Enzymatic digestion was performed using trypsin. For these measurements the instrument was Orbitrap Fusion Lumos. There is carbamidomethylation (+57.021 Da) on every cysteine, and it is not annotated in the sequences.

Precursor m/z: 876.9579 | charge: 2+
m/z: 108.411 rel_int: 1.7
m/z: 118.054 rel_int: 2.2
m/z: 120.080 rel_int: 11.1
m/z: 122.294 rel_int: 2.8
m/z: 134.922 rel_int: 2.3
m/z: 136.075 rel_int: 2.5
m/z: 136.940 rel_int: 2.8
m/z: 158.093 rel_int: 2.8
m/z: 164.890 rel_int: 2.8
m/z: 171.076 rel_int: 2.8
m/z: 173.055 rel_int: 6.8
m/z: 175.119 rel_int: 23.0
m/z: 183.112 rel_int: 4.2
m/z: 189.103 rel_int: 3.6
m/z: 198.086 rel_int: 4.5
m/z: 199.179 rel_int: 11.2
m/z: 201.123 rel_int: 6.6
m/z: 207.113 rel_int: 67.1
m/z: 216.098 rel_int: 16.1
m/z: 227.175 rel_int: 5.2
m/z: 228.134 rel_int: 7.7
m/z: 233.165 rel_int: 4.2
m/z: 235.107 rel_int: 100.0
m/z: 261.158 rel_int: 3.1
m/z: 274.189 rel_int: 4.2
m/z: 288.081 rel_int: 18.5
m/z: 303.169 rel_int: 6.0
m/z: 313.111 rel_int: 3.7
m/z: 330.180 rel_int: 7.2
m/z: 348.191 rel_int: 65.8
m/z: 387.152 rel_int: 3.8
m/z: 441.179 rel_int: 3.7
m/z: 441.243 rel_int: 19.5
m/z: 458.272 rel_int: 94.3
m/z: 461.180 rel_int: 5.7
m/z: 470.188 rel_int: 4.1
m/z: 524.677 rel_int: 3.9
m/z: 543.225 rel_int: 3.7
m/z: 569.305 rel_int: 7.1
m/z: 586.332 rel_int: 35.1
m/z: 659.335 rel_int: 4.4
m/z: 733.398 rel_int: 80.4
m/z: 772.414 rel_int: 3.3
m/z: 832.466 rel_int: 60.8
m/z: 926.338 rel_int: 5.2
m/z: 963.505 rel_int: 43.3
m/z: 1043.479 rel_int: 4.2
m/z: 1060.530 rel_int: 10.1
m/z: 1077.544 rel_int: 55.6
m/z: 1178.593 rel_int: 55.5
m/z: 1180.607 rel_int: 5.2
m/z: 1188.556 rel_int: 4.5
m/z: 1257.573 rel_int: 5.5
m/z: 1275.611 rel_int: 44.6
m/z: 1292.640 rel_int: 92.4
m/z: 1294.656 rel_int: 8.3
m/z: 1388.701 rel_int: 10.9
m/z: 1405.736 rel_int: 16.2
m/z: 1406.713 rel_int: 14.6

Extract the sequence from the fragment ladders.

The precursor m/z of 876.9579 at charge 2+ translates to a neutral mass of 1751.901 Da.

y ladder as read from the C-terminus, with water plus a proton (19.018) as the base:
y1 175.119: +156.101 = R
y2 274.189: +99.070 = V
y4 458.272: +184.083 = perhaps P + S (order unknown)
y5 586.332: +128.060 = Q
y6 733.398: +147.066 = F
y7 832.466: +99.068 = V
y8 963.505: +131.039 = M
y9 1077.544: +114.039 = N
y10 1178.593: +101.049 = T
y11 1292.640: +114.047 = N
Interval from the last y ion to the full peptide (MH+): 460.27 = a stretch that the mass alone does not identify

From a start of one proton (1.007), the b ions read from the N-terminal end:
b2 235.107: +234.100 = perhaps A + Y, or F + S, or H + P (order unknown)
b3 348.191: +113.084 = L/I

b 348.191 plus y 1292.640 differs from the neutral mass plus two protons by 113.08 = L/I

Reading, N- to C-terminus: [234.100]LLNTNMVFQ[184.083]VR (unresolved stretches are given as masses). Mass does not tell L from I, so L stands for either.

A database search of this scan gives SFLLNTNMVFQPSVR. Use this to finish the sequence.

234.100: SF, 234.100 by calculation
184.083: PS, 184.085 by calculation
Total: 1751.903 Da calculated, 1751.901 Da from the precursor.

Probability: 0.99
What each peak is:
  120.08 Imm-F
  158.09 y1-NH3
  175.12 y1
  198.09 int. NT-H2O
  199.18 int. LL-CO
  207.11 a2
  216.10 int. NT
  227.18 int. LL
  228.13 int. LN
  233.17 int. FL-CO
  235.11 b2
  261.16 int. FL
  274.19 y2
  330.18 b3-H2O
  348.19 b3
  441.24 y4-NH3
  458.27 y4
  461.18 int. NTNM
  569.31 y5-NH3
  586.33 y5
  659.34 b6-NH3
  733.40 y6
  832.47 y7
  963.51 y8
  1060.53 y9-NH3
  1077.54 y9
  1178.59 y10
  1275.61 y11-NH3
  1292.64 y11
  1388.70 y12-NH3